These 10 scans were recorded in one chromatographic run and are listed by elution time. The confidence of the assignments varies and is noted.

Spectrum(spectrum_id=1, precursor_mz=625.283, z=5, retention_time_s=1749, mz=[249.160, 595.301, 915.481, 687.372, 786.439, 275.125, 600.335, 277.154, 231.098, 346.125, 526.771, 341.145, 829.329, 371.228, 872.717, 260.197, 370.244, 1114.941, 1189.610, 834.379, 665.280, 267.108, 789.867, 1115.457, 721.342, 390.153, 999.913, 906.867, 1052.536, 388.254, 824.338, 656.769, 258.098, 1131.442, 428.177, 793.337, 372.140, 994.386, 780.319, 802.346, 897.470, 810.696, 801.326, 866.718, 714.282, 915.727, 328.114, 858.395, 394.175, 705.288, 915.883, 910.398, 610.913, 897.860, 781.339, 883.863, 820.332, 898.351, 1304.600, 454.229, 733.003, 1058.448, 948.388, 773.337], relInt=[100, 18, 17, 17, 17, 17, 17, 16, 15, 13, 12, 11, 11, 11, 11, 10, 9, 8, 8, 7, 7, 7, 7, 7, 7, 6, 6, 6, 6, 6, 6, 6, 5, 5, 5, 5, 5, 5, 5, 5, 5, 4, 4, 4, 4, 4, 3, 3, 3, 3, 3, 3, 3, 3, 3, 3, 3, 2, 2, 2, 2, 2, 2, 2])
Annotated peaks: 231.098 (internal-TE); 249.160 (a2); 260.197 (y2); 267.108 (internal-EH); 275.125 (internal-HH); 277.154 (b2); 328.114 (internal-TED-H2O); 341.145 (internal-PDQ); 346.125 (internal-TED); 370.244 (y3-H2O); 371.228 (y3-NH3); 388.254 (y3); 390.153 (internal-HHD); 428.177 (internal-SPDQ); 454.229 (internal-PDQI); 526.771 (y9++); 595.301 (y10++); 600.335 (y5); 687.372 (y6); 721.342 (y12++); 786.439 (y7); 789.867 (y13++); 810.696 (y20+++); 834.379 (y21+++); 858.395 (y14++); 872.717 (y22+++); 897.470 (y8-H2O); 915.481 (y8); 915.727 (y23+++); 1052.536 (y9); 1115.457 (b10-H2O); 1189.610 (y10)
Top hit: YLTEDASEHSHHHHHDHHEVSPDQIK, confident
Modified residues: none; Matched intensity: 74%; Order not fixed by the main ion series: Y1-L2, S7-H12, H15-D16, P22-D23, I25-K26

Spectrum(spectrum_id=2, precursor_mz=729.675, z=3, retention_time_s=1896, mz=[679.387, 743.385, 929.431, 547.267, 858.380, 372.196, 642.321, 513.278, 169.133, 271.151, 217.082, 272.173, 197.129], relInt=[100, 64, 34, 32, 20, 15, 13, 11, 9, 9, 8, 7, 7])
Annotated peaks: 169.133 (internal-PV-CO); 197.129 (internal-PV); 217.082 (internal-ES); 271.151 (b2); 272.173 (y2); 372.196 (y6++); 513.278 (b4); 547.267 (y4); 642.321 (b5); 679.387 (y6-CH4SO); 743.385 (y6); 929.431 (b8)
Top hit: NRLEESEASNDQAPVQM[Oxidation]PR, probable
Modified residues: oxidation on M17; Matched intensity: 94%; Order not fixed by the main ion series: N1-R2, L3-E4, S6-A8, S9-A13, P14-V15, Q16-M17, P18-R19

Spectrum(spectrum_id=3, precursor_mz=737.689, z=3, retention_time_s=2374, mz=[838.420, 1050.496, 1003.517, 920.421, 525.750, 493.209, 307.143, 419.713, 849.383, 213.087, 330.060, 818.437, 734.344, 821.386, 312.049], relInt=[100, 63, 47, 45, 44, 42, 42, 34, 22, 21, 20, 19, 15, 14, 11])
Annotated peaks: 213.087 (internal-PD); 307.143 (y2); 419.713 (b7++); 493.209 (y4); 525.750 (b9++); 734.344 (y6); 821.386 (b7-NH3); 838.420 (b7); 849.383 (y7); 920.421 (y8); 1050.496 (b9)
Top hit: HRLETSNPDLQADLQGEC[Carbamidomethyl]K, probable
Modified residues: carbamidomethylation on C18; Matched intensity: 82%; Order not fixed by the main ion series: H1-N7, P8-D9, L10-Q11, L14-Q15, G16-E17, C18-K19

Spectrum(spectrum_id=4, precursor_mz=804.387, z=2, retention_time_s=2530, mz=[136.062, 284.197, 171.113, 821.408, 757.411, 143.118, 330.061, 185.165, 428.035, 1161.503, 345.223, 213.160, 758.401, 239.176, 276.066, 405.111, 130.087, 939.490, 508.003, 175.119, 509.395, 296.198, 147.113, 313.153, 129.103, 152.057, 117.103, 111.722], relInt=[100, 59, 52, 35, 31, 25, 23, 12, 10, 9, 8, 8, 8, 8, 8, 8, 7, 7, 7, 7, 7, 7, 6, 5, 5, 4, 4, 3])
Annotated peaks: 129.103 (y1-H2O); 130.087 (y1-NH3); 143.118 (a2); 147.113 (y1); 171.113 (b2); 284.197 (b3); 757.411 (y7-CH4SO); 821.408 (y7); 1161.503 (y10-CH4SO)
Top hit: AVIVC[Carbamidomethyl]DEPSTM[Oxidation]ELK, probable
Modified residues: carbamidomethylation on C5 and oxidation on M11; Matched intensity: 49%; Taxon: Klebsiella pneumoniae; Order not fixed by the main ion series: A1-V2, V4-E7, P8-L13

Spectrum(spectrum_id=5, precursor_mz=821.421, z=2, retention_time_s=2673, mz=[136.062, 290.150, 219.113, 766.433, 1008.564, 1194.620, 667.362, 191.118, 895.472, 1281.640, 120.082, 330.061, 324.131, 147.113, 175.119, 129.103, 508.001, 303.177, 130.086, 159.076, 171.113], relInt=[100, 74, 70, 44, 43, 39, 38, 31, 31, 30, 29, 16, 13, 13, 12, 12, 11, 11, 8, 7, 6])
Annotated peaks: 120.082 (imm F); 159.076 (internal-AS); 175.119 (y1); 191.118 (a2); 219.113 (b2); 290.150 (b3); 303.177 (y2); 667.362 (y5); 766.433 (y6); 895.472 (y7); 1008.564 (y8); 1194.620 (y10); 1281.640 (y11)
Top hit: AFAASGELEVNHLQR, confident
Modified residues: none; Matched intensity: 72%; Order not fixed by the main ion series: A1-F2, G6-E7, N11-L13

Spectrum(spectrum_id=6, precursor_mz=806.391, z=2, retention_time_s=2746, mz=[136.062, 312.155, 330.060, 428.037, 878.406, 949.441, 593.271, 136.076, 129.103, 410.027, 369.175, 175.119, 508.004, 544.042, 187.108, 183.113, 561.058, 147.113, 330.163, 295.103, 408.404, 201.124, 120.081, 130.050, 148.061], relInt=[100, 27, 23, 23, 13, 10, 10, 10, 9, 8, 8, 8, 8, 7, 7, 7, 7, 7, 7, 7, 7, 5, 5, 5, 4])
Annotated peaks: 129.103 (y1-H2O); 136.076 (imm Y); 147.113 (y1); 183.113 (b2-H2O); 201.124 (b2); 312.155 (b3-H2O); 330.163 (b3); 593.271 (y5); 878.406 (y8); 949.441 (y9)
Top hit: LSELGYAAVDDETTK, probable
Modified residues: none; Matched intensity: 32%; Order not fixed by the main ion series: L1-S2, L4-Y6, A8-D10, D11-T14

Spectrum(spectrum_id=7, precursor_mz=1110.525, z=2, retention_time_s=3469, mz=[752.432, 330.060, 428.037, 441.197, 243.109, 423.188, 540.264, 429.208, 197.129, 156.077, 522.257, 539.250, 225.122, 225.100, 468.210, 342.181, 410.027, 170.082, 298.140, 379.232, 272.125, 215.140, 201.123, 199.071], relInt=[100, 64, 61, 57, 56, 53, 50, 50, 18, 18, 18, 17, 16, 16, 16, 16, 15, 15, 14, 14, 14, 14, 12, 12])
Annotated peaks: 156.077 (y1); 201.123 (internal-TV); 215.140 (a2); 225.100 (y2-H2O); 225.122 (b2-H2O); 243.109 (y2); 342.181 (y3); 429.208 (y4); 441.197 (b4-H2O); 540.264 (b5-H2O); 752.432 (y7)
Top hit: EIDTVASST[Phospho]VEAGQPLLSVSH, possible; alternatively EIDTVASS[Phospho]TVEAGQPLLSVSH, unlikely; alternatively EIDTVAS[Phospho]STVEAGQPLLSVSH, unlikely

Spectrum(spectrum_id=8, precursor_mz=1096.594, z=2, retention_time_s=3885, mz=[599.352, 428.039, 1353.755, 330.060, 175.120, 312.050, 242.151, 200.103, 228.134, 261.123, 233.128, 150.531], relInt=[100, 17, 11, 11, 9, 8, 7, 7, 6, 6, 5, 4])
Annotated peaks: 175.120 (y1); 200.103 (internal-AQ); 242.151 (b3); 599.352 (y5); 1353.755 (y13)
Top hit: VAAAQGVELGAGIEIVDPEVVR, possible

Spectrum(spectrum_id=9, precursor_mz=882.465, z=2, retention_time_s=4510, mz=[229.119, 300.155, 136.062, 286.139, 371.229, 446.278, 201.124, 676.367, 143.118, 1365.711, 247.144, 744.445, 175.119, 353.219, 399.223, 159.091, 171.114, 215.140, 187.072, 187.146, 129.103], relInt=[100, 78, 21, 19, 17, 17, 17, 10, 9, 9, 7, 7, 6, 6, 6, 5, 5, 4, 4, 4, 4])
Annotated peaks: 129.103 (y1-H2O); 143.118 (internal-AV-CO); 159.091 (imm W); 171.114 (internal-AV); 187.072 (internal-DA); 201.124 (a2); 229.119 (b2); 247.144 (internal-VF); 286.139 (internal-DAV); 300.155 (b3); 371.229 (a4); 399.223 (b4); 446.278 (y3); 676.367 (y5); 1365.711 (y12)
Top hit: IDAVFGDTAVVTEWLK, probable
Modified residues: none; Matched intensity: 86%; Order not fixed by the main ion series: I1-D2, F5-V11, T12-E13, W14-K16

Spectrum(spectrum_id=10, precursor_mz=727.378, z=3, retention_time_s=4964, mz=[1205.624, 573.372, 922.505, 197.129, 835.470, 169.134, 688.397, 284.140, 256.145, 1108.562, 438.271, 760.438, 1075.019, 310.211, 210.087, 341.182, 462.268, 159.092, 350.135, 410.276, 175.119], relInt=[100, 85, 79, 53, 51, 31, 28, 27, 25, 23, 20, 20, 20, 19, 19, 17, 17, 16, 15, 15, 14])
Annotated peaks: 159.092 (imm W); 169.134 (internal-PV-CO); 175.119 (y1); 197.129 (internal-PV); 256.145 (internal-PW-CO); 284.140 (internal-PW); 310.211 (internal-LPV); 341.182 (b4-H3PO4); 350.135 (internal-SFD); 438.271 (internal-PVLGA); 573.372 (y5); 688.397 (y6); 835.470 (y7); 922.505 (y8); 1108.562 (y9); 1205.624 (y10)
Top hit: GS[Phospho]TLPVLGAVPWSFDLIATR, possible; alternatively GST[Phospho]LPVLGAVPWSFDLIATR, unlikely

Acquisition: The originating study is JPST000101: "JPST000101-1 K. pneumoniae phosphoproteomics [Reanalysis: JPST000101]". The specimen is from Klebsiella pneumoniae. Phosphoproteomics of bacteria using a phosphopeptide enrichment protocol designed to identify over 1000 phosphopeptides from a single bacterial sample, used to define serine/threonine phosphorylation motifs. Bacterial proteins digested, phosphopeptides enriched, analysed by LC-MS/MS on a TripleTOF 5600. Experimental condition: extract: phosphopeptide enrichment. Digestion of the proteins employed trypsin. Measured on TripleTOF 5600.